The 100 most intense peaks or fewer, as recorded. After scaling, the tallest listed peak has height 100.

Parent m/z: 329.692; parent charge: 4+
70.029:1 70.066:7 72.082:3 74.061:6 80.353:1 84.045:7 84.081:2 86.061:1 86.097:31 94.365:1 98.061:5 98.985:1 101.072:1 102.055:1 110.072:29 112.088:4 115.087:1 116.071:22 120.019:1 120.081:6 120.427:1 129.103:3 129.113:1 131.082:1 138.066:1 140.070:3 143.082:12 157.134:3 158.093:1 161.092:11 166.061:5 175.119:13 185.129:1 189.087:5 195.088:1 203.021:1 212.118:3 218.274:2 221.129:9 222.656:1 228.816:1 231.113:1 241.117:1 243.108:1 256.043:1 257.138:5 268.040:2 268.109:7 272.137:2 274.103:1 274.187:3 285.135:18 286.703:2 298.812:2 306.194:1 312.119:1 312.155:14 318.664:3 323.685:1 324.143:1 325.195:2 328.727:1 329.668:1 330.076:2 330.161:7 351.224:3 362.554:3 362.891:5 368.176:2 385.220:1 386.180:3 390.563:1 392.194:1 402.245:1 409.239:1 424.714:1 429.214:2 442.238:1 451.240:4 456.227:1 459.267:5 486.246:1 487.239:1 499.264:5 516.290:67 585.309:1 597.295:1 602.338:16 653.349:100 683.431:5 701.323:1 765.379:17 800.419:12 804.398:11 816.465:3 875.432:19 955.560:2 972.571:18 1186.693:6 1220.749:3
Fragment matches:
T immonium: 74.06
E-H2O immonium: 84.05
K-NH3 immonium: 84.08
L/I immonium: 86.10
a1: 102.06
R-NH3 immonium: 112.09
R immonium: 129.11
y1-NH3: 158.09
y1: 175.12
y3++: 222.66
y4++: 286.70
precursor-H2O++++: 325.20
y5++: 351.22
y8+++: 362.55
b5-H2O: 597.30
y5-H2O: 683.43
y6: 816.47
y7-NH3: 955.56
y7: 972.57
y9: 1186.69
Candidate: ETIRDEKIRR [very high]
Mods: none
Share of listed intensity explained: 18%
Protein match: Ligand-dependent nuclear receptor-interacting factor 1 (LRIF1, Q5T3J3)
Position in protein: 738-747
Precursor neutral mass: 1314.739 Da
Order not shown by the fragments: I8-R9
Another precursor seems to contribute: STFHGGQVR (3+, m/z 330.17): b2 189.09, y2 274.19, y3 402.25, y4 459.27, y5 516.29, y6 653.35, y7 800.42

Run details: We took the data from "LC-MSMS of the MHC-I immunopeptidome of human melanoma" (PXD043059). The sample analysed here came from Homo sapiens. Experimental condition: extract: MHC class I immunoprecipitated peptides. These peptides were analyzed without prior protease digestion. Which instrument? orbitrap.